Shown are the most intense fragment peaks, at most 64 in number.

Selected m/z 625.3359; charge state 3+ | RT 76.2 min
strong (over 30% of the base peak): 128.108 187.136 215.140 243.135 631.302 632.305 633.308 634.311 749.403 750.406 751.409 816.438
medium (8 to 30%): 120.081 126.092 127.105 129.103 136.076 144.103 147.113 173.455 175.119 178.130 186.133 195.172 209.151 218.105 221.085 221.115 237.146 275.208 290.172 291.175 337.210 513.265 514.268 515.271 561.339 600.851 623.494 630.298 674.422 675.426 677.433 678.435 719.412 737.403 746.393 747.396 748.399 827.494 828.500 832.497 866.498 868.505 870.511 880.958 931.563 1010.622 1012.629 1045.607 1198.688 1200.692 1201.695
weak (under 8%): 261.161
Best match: LEGTEDALNVIMEAIKK (99%)
Modifications: none | Monoisotopic mass: 1872.9867 Da | Precursor error: -0.4 ppm | Share of listed intensity explained: 20% | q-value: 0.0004 | Neutral mass: 1872.986 Da | Residues the ladder does not order: G3-T4, E5-L8, M12-I15
Fragment annotation:
* 129.103 = y1-H2O+
* 147.113 = y1+
* 215.140 = a2+
* 243.135 = b2+
* 275.208 = y2+
* 719.412 = y6+
* 737.403 = y13++
* 816.438 = y15++
* 832.497 = y7+
* 880.958 = y16++
* 931.563 = y8+
* 1045.607 = y9+

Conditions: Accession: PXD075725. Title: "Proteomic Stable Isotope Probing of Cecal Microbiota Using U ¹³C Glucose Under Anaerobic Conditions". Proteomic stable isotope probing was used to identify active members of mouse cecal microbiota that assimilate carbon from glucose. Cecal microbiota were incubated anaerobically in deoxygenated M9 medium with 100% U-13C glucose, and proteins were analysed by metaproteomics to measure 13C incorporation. Sample conditions: organism: mouse cecal microbiota; treatment: 100% U-13C glucose labelling; medium: deoxygenated M9 medium with 0.3 g/L sodium thioglycolate; setting: anaerobic incubation. Digested with trypsin. Instrument = Orbitrap Fusion Lumos; fragmentation = HCD.